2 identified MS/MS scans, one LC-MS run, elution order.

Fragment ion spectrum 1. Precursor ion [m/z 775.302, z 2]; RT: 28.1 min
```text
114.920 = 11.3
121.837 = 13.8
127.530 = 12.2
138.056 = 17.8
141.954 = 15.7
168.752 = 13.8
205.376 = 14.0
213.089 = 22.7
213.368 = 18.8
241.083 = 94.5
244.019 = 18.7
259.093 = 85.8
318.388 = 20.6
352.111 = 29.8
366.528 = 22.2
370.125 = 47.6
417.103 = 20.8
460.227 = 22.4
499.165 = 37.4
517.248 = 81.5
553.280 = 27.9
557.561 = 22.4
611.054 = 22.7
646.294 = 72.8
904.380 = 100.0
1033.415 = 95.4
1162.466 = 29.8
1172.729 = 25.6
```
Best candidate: EEEEEEEEGGGGGGR, probability 99%
Modifications: none | Monoisotopic mass: 1548.5812 Da | Matched intensity: 66% | Protein match: Borealin (Cdca8, Q8BHX3) | Protein positions: 125-139
Ion assignments:
```text
114.920 = 11.3 <none>
121.837 = 13.8 <none>
127.530 = 12.2 <none>
138.056 = 17.8 <none>
141.954 = 15.7 <none>
168.752 = 13.8 <none>
205.376 = 14.0 <none>
213.089 = 22.7 <none>
213.368 = 18.8 <none>
241.083 = 94.5 <b2-H2O>
244.019 = 18.7 <none>
259.093 = 85.8 <b2>
318.388 = 20.6 <none>
352.111 = 29.8 <none>
366.528 = 22.2 <none>
370.125 = 47.6 <b3-H2O>
417.103 = 20.8 <none>
460.227 = 22.4 <y6>
499.165 = 37.4 <b4-H2O>
517.248 = 81.5 <y7>
553.280 = 27.9 <none>
557.561 = 22.4 <none>
611.054 = 22.7 <none>
646.294 = 72.8 <y8>
904.380 = 100.0 <y10>
1033.415 = 95.4 <y11>
1162.466 = 29.8 <y12>
1172.729 = 25.6 <none>
```

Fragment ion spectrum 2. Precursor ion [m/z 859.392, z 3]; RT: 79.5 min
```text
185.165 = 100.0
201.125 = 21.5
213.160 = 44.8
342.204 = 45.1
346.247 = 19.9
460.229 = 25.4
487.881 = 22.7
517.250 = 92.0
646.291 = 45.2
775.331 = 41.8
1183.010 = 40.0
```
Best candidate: VIEVEESIKEEEEEEEEGGGGGGR, probability 90%
Modifications: none | Monoisotopic mass: 2575.1409 Da | Matched intensity: 83% | Protein match: Borealin (Cdca8, Q8BHX3) | Protein positions: 116-139
Ion assignments:
```text
185.165 = 100.0 <a2>
201.125 = 21.5 <int. SI>
213.160 = 44.8 <b2>
342.204 = 45.1 <b3>
346.247 = 19.9 <none>
460.229 = 25.4 <y6>
487.881 = 22.7 <none>
517.250 = 92.0 <y7>
646.291 = 45.2 <y8>
775.331 = 41.8 <y9>
1183.010 = 40.0 <none>
```

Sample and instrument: Taxon: Mus musculus. Sample details: strain: F9; tumor type: teratocarcinoma; extract: membrane-enriched fraction. The proteins underwent trypsin digestion. The fragmentation method was HCD, and the measurements were made on Q Exactive.